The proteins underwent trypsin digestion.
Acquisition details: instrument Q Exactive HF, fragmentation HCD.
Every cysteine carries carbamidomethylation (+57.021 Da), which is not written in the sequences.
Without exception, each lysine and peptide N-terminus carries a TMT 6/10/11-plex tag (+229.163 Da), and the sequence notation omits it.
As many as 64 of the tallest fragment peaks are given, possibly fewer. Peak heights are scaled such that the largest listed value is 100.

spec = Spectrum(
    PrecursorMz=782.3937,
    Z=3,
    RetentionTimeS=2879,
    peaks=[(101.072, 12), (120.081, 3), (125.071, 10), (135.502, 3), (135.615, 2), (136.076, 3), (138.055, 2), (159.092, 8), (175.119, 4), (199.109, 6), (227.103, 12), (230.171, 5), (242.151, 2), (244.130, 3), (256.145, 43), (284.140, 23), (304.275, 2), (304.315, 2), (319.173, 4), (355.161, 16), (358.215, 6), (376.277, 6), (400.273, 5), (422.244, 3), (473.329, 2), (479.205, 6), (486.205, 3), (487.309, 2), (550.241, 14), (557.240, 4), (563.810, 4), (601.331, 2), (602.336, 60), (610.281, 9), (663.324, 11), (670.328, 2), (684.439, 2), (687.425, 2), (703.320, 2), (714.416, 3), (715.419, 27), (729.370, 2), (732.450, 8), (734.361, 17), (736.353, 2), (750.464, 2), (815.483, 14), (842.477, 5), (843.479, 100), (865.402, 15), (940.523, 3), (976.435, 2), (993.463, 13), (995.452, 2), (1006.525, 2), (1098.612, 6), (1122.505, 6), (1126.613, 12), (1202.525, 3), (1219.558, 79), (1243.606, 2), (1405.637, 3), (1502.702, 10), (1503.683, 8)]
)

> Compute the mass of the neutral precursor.
2344.159 Da [(m/z − 1.00728) × 3].

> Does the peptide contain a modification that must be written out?
The answer is no.

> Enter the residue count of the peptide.
Number of residues: 19.

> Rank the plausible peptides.
GLSDLQPWPEQMAIACGSR
Assignment confidence: 0.99
Alternatives: n/a

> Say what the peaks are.
101.072 (imm. Q); 159.092 (imm. W); 175.119 (y1); 199.109 (int(PE-CO)); 227.103 (int(PE)); 230.171 (cleaved tag); 242.151 (int(LQ)); 256.145 (int(PW-CO)); 284.140 (int(PW)); 319.173 (y3); 355.161 (int(PEQ)); 400.273 (b2); 479.205 (y4); 486.205 (int(PEQM)); 487.309 (b3); 550.241 (y5); 557.240 (int(PEQMA)); 602.336 (b4); 610.281 (y11^2); 663.324 (y6); 670.328 (int(PEQMAI)); 687.425 (a5); 703.320 (y12^2); 715.419 (b5); 734.361 (y7); 815.483 (a6); 843.479 (b6); 865.402 (y8); 940.523 (b7); 976.435 (y9-NH3); 993.463 (y9); 1098.612 (a8); 1122.505 (y10); 1126.613 (b8); 1202.525 (y11-NH3); 1219.558 (y11); 1405.637 (y12); 1502.702 (y13)

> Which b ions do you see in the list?
b2, b3, b4, b5, b6, b7 and b8.

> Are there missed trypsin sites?
Missed sites: 0.